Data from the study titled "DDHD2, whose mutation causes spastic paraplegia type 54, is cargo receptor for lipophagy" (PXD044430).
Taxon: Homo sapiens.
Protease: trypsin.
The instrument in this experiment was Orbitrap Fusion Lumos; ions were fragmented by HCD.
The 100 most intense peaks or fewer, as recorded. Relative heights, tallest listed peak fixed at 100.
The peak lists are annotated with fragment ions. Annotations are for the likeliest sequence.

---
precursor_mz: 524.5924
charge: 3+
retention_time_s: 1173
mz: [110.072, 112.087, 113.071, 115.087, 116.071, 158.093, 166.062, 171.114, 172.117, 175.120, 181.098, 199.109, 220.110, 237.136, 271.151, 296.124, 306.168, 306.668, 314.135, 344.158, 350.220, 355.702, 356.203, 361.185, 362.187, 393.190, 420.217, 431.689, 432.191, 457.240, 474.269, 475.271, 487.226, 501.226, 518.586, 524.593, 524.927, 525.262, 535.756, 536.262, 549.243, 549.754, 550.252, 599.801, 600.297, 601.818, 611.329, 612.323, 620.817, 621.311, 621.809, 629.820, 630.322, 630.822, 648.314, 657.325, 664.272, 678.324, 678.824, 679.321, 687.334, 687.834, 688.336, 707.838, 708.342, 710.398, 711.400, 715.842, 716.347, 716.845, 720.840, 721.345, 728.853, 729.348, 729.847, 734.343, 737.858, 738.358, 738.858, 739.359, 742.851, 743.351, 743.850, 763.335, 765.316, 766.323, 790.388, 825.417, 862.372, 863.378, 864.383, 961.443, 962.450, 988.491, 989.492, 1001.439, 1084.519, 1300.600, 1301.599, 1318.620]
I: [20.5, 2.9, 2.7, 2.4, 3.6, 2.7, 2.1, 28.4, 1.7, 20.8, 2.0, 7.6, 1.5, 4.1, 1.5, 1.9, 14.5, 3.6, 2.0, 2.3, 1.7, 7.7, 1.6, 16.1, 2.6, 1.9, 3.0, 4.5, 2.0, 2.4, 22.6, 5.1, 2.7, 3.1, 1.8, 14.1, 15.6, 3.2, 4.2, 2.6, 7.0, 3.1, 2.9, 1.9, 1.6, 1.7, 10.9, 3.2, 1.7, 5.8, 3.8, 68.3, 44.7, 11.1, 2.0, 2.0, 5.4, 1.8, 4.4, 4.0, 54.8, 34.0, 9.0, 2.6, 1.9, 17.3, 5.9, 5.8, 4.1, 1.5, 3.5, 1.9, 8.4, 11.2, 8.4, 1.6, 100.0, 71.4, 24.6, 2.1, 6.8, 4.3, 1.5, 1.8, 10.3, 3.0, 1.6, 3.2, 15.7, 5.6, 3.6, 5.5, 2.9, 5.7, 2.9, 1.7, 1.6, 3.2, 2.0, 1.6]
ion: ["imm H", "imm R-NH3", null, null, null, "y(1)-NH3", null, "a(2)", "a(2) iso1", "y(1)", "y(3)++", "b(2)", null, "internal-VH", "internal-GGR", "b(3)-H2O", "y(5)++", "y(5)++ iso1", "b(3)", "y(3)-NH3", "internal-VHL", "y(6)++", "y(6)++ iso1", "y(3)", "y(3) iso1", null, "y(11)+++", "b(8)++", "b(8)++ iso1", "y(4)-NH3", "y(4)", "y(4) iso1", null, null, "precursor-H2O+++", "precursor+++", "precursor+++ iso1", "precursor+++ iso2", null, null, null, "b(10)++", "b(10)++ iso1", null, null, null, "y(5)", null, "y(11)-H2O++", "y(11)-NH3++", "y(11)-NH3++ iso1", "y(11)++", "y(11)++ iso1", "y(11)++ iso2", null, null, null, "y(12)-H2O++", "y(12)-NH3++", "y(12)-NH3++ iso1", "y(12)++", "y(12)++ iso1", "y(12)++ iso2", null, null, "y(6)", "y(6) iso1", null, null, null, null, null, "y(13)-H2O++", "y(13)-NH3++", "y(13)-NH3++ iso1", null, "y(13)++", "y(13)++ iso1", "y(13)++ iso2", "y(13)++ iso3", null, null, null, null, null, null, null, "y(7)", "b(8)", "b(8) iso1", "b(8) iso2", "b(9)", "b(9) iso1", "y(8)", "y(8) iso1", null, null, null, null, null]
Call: PTDGGRYDVHLGER
Match confidence: high
Modifications: none | Molecular formula: C66H102N22O23 | Mass error: +4.2 ppm | Share of listed intensity explained: 87% | Backbone bonds with an ion: 10 of 13 | From protein: Triacylglycerol hydrolase DDHD2 (DDHD2, O94830) | Organism: Homo sapiens | Observed mass: 1570.755 Da | Order taken from the database: G4-R6, G12-E13